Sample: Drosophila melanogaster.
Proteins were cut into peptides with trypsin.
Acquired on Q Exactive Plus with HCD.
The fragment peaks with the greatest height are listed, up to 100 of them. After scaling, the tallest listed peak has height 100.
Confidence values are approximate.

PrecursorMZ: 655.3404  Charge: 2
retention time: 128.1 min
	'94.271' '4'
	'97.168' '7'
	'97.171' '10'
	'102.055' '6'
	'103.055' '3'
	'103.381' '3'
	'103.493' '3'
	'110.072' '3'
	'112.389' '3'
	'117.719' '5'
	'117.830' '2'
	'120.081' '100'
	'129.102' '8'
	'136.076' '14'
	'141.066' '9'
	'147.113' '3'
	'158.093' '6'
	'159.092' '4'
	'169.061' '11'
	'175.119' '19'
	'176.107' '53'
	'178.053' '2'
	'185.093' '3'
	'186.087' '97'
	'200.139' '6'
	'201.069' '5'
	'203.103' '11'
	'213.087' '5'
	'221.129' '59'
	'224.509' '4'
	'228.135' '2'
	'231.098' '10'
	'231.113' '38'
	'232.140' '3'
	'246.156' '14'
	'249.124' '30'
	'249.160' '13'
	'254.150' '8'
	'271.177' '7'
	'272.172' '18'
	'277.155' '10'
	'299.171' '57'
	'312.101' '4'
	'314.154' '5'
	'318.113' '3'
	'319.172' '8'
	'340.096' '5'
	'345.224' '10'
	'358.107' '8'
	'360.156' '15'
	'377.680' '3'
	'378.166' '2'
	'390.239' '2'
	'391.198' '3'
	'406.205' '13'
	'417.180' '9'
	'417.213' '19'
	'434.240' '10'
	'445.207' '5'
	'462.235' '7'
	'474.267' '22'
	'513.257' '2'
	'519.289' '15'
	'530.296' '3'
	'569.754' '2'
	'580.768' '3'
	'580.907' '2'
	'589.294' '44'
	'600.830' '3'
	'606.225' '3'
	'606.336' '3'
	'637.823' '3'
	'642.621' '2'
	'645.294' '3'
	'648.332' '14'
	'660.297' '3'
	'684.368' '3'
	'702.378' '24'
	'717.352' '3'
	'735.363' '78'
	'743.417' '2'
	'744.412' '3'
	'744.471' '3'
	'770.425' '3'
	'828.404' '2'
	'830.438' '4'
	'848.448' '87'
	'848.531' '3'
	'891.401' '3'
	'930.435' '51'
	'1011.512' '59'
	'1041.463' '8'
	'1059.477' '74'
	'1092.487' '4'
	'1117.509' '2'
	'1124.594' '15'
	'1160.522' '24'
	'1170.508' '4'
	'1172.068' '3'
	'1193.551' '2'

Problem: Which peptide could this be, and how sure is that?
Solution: ANLYLSELSSGR
Confidence in the match: firm, 99%
Not ruled out: n/a

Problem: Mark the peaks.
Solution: y1 175.119, y2 232.140, y3 319.172, y4 406.205, y5 519.289, y6 648.332, y7 735.363, y8 848.448, y9 1011.512, y10 1124.594, b2 186.087, b3 299.171, b4 462.235, y7-18 717.352, y8-18 830.438, b2-17 169.061, b4-17 445.207, a2 158.093, a3 271.177, a4 434.240, internal LYL 390.239, internal NLY 391.198, immonium E 102.055, immonium Y 136.076
Likely interfering peptide: FTEC[Nethylmaleimide]LDEVAR, charge 2, m/z 654.30; its peaks: y2 246.156, b2 249.124, y3 345.224, b3 378.166, y4 474.267, y5 589.294, b4 606.225, y6 702.378, y7 930.435, y8 1059.477, y9 1160.522